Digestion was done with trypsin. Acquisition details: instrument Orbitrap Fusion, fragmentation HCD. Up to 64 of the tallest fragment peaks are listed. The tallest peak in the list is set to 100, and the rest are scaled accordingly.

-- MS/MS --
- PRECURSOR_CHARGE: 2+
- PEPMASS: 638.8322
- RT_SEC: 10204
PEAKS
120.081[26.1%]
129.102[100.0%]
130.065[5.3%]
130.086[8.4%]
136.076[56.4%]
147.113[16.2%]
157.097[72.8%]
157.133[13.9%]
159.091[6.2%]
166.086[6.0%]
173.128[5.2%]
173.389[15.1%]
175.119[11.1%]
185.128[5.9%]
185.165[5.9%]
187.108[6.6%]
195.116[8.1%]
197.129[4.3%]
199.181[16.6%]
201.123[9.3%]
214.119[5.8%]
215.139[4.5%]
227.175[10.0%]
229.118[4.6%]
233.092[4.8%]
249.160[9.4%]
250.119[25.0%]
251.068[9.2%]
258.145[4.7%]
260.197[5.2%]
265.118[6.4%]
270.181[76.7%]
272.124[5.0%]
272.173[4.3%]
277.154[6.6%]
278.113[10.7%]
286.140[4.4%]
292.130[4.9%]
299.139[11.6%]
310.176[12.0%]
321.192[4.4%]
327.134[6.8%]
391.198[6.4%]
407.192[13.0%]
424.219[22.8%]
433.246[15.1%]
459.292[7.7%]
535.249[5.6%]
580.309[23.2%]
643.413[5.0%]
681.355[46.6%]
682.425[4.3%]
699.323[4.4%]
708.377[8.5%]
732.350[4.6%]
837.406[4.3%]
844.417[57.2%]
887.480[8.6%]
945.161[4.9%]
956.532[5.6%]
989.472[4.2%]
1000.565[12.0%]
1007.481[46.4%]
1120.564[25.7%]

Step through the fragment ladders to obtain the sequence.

Precursor: m/z 638.8322; charge: 2+; neutral mass: 1275.650 Da.

The y ladder begins at 19.018 (water plus a proton) and is read from the C-terminus:
y1 147.113: +128.095 = K
y2 310.176: +163.063 = Y
y3 424.219: +114.043 = N
y? 580.309: +156.090 = perhaps R, or G + V (order unknown)
y? 681.355: +101.046 = T
y? 844.417: +163.062 = Y
y? 1007.481: +163.064 = Y
y? 1120.564: +113.083 = L/I
What is left from the last y ion to MH+: 156.09 = perhaps R, or G + V (order unknown)

The b ions, taken from the N-terminus, build up from a proton (1.007):
b? 157.097: +156.090 = perhaps R, or G + V (order unknown)
b? 270.181: +113.084 = L/I
b? 433.246: +163.065 = Y

The steps fix [gap 156.090]LYYT[gap 156.090]NYK, where a mass stands for residues that they leave open. I and L are not distinguished.

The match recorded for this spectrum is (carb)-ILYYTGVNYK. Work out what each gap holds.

(carb)-I weighs 156.090, for the gap of 156.090.
GV weighs 156.090, for the gap of 156.090.
Its calculated mass is 1275.650 Da, and the precursor gives 1275.650.

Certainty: 85%
Interpreted peaks: 129.102 a1, 270.181 b2, 157.097 b1, 844.417 y7, 136.076 Y immonium, 681.355 y6, 1007.481 y8, 1120.564 y9, 250.119 internal NY-28, 580.309 y5, 424.219 y3, 147.113 y1, 433.246 b3, 407.192 y3-17, 310.176 y2, 299.139 internal YY-28, 278.113 internal NY, 249.160 internal LY-28, 130.086 y1-17, 327.134 internal YY, 277.154 internal LY, 265.118 internal YT, 214.119 internal VN, 258.145 internal TGV, 989.472 y8-18